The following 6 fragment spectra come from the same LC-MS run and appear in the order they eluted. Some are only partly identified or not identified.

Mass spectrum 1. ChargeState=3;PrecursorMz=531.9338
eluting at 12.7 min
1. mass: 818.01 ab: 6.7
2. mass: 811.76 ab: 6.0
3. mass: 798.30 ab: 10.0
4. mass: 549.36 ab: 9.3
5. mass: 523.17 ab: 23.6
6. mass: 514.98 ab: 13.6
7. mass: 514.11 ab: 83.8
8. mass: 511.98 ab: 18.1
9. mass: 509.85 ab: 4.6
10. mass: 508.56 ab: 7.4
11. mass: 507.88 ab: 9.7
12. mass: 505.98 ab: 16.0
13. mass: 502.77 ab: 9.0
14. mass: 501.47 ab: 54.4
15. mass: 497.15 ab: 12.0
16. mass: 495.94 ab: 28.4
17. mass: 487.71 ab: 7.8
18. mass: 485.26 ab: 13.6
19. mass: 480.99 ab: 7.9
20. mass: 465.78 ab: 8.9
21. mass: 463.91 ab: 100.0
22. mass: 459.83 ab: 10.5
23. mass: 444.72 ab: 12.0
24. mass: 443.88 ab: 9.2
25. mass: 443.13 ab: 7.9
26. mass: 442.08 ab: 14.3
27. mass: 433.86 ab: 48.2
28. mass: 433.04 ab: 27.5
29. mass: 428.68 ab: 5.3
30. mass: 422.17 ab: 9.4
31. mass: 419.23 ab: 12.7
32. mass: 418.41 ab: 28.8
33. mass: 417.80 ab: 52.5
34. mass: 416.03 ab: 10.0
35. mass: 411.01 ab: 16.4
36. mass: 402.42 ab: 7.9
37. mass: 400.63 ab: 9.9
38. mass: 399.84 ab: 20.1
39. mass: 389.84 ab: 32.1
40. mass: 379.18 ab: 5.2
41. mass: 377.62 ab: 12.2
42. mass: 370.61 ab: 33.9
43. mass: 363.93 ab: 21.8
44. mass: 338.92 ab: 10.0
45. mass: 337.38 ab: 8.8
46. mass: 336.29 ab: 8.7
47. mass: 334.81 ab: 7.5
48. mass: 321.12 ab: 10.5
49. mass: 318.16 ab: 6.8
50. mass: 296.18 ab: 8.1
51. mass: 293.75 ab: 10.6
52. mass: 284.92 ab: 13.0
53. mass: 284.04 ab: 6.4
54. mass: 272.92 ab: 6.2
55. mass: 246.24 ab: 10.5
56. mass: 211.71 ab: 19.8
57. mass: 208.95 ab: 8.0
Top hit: not identified

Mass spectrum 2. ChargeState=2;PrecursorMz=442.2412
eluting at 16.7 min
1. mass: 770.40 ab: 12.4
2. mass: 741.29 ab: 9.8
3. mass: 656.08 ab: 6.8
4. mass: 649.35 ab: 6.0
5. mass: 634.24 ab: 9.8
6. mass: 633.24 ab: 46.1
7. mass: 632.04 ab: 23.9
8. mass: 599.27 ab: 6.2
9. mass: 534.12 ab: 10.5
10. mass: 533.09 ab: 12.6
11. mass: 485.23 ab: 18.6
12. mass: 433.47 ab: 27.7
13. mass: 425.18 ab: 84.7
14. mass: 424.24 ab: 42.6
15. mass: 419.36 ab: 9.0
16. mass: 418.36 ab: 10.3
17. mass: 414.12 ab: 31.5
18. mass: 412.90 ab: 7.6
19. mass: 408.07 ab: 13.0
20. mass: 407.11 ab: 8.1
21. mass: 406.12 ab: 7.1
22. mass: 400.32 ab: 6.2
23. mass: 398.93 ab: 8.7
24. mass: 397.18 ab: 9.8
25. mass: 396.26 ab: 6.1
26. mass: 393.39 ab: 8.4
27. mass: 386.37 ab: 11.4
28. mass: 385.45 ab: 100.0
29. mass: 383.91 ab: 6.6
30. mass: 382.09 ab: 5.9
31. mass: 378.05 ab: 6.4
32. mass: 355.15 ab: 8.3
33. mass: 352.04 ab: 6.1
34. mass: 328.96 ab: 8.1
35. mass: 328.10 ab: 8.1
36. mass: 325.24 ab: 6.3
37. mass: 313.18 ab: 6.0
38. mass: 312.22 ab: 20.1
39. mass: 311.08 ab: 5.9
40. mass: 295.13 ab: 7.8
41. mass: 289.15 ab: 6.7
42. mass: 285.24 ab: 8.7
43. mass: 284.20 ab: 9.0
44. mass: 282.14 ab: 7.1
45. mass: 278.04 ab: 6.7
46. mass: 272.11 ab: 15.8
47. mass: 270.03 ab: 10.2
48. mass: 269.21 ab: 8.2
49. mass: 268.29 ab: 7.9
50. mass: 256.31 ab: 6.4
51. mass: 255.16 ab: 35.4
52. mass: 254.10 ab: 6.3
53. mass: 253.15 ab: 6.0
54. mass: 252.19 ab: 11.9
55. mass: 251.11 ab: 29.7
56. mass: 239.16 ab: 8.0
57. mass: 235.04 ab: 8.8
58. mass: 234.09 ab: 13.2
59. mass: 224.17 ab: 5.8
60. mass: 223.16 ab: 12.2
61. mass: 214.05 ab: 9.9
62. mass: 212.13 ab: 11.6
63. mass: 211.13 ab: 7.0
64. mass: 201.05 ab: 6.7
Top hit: AAAANPNVR, probability 60%; or other, probability 40%
Peak labels:
- 485.23: y4
- 599.27: y5
- 741.29: y7
- 214.05: b3
- 382.09: b5-NH3
- 433.47: precursor-H2O²⁺

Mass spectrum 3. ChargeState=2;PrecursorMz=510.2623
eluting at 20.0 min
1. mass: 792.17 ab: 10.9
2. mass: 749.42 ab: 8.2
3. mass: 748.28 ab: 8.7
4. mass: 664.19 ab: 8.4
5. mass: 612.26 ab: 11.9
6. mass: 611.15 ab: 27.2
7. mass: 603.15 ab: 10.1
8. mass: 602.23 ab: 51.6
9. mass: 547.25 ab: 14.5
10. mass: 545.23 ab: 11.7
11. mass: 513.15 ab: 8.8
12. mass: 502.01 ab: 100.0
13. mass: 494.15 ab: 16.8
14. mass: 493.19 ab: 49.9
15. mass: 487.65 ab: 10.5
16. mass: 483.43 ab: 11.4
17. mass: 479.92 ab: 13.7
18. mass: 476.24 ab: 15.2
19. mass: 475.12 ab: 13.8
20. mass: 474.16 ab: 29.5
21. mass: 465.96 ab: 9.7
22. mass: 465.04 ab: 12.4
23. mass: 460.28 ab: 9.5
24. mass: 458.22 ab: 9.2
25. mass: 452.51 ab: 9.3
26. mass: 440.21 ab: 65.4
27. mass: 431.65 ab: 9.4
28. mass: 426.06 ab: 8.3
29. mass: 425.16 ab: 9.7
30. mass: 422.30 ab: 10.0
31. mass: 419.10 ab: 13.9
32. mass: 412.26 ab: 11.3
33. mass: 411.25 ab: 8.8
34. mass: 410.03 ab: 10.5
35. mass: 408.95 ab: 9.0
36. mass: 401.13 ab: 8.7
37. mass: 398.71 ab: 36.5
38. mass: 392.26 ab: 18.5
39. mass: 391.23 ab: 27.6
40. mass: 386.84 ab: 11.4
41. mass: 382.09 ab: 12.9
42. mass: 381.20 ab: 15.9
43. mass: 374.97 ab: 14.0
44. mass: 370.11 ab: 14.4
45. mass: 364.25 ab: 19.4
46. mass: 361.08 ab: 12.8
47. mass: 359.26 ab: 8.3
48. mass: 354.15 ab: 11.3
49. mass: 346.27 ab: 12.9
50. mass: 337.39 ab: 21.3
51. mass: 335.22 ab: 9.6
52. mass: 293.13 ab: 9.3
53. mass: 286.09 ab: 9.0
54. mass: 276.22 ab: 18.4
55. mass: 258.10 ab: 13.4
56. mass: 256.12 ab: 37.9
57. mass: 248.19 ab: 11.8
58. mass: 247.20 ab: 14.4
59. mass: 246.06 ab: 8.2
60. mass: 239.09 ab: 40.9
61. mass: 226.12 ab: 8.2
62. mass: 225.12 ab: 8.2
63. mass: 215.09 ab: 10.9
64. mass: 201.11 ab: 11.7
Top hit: none found

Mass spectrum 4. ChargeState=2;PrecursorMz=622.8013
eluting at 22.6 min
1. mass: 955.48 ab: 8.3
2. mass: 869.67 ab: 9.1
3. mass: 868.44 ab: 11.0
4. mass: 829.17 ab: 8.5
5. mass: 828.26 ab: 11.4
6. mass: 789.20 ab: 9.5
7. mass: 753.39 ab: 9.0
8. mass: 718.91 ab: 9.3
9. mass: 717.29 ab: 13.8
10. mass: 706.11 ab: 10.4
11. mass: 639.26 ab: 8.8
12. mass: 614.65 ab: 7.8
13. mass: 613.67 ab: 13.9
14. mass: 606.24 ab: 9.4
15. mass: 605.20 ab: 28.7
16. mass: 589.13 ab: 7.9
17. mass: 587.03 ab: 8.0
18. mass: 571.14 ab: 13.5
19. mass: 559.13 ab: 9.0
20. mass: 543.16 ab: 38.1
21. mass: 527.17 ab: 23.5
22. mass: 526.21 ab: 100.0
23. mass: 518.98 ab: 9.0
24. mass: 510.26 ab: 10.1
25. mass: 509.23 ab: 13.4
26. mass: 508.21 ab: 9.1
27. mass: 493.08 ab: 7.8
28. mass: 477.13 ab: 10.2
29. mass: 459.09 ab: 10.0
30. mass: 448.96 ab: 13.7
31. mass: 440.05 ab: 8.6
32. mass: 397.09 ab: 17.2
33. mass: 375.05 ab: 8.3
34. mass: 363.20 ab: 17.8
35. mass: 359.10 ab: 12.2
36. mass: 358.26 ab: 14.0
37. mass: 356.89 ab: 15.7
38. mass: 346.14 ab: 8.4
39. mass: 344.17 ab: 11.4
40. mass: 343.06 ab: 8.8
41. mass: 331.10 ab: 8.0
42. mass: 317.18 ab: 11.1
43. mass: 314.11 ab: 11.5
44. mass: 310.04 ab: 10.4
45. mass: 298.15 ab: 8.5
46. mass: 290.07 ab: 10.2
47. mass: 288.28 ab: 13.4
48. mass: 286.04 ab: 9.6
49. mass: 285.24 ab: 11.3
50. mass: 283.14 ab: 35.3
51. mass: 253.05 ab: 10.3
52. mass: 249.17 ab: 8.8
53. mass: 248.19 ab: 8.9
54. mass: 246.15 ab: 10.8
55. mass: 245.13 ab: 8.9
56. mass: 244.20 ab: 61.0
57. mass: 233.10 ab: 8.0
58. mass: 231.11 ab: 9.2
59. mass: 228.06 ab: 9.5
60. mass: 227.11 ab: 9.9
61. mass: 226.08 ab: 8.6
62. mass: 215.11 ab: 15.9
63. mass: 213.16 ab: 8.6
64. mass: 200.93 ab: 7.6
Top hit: IEPGEC(+57.02)EAALR, probability 35%; or other, probability 65%
Peak labels:
- 288.28: y2
- 559.13: y5
- 397.09: b4
- 526.21: b5
- 508.21: b5-H2O
- 215.11: a2
- 613.67: precursor-H2O²⁺
- 527.17: b5 isotope

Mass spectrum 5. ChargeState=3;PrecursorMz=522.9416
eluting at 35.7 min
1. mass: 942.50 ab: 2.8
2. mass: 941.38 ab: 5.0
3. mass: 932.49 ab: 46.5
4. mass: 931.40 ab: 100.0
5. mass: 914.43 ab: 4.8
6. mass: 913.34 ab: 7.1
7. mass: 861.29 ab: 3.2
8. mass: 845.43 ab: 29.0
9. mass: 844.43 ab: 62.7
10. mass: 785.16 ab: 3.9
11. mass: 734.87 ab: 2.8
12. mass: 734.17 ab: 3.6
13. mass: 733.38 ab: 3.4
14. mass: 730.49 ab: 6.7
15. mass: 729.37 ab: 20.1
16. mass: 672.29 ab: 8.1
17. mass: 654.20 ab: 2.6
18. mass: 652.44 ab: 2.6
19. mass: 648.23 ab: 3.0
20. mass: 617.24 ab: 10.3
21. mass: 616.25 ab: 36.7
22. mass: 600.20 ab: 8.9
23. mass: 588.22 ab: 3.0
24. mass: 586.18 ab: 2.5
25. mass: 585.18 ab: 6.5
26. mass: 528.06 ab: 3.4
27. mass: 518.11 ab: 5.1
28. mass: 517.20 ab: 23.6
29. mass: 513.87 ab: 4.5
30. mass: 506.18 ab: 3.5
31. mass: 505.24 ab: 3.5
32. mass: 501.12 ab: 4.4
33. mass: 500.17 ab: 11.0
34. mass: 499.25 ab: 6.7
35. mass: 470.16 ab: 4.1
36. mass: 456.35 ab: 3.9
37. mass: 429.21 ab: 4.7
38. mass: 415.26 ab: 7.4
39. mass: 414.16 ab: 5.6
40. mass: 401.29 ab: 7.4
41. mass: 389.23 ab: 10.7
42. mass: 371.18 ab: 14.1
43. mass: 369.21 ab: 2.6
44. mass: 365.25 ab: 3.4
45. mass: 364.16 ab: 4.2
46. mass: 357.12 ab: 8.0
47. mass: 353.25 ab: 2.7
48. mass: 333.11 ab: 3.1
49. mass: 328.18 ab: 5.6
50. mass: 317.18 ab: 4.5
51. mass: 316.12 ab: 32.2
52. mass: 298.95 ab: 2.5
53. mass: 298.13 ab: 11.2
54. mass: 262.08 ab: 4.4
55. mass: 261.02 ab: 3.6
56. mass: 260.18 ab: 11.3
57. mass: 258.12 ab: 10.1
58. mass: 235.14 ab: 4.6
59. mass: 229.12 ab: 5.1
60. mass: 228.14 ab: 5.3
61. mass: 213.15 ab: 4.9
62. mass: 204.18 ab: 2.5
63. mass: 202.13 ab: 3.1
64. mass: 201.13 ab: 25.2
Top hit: unassigned

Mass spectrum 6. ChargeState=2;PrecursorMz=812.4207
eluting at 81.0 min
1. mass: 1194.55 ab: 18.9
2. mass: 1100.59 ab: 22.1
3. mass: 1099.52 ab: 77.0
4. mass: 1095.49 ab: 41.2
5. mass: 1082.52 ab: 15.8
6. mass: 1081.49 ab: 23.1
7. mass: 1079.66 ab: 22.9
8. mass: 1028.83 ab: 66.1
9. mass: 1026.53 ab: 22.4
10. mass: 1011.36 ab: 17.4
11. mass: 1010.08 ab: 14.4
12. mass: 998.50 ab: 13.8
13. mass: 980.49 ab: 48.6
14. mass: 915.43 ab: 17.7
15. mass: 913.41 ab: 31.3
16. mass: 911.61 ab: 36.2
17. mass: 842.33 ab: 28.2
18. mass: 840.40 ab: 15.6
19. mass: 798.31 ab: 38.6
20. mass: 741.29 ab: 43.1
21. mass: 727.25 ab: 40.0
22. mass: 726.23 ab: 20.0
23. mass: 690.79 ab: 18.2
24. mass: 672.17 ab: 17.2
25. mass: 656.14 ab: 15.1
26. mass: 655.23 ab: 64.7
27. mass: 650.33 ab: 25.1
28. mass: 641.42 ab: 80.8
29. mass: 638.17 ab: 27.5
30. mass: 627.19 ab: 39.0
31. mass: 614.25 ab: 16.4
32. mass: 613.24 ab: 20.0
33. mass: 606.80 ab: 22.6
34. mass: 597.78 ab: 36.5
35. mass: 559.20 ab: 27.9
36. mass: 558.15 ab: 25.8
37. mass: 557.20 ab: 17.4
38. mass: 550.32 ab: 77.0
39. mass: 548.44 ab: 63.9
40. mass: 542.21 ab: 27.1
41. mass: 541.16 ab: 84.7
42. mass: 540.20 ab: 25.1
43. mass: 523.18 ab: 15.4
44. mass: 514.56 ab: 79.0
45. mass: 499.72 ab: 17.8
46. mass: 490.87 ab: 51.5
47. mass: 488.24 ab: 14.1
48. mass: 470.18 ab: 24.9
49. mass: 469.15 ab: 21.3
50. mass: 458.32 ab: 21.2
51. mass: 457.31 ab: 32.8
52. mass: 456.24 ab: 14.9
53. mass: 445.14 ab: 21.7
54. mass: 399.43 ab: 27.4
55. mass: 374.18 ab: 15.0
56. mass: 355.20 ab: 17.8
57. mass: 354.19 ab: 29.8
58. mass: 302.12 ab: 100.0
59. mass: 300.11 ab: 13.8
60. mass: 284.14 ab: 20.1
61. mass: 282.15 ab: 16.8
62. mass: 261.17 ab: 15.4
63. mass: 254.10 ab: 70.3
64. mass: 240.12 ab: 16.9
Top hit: no peptide assigned

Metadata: This one is from Bacillus subtilis subsp. subtilis NCIB 3610 = ATCC 6051 = DSM 10. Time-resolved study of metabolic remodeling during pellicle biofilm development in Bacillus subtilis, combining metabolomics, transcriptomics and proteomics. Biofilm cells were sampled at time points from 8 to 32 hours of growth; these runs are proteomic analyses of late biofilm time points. Experimental condition: strain: NCIB 3610; material: pellicle biofilm cells; time: 28 h. Digestion enzyme: trypsin. Fragmentation = HCD. The fragment scans are low resolution (about ±0.5 m/z).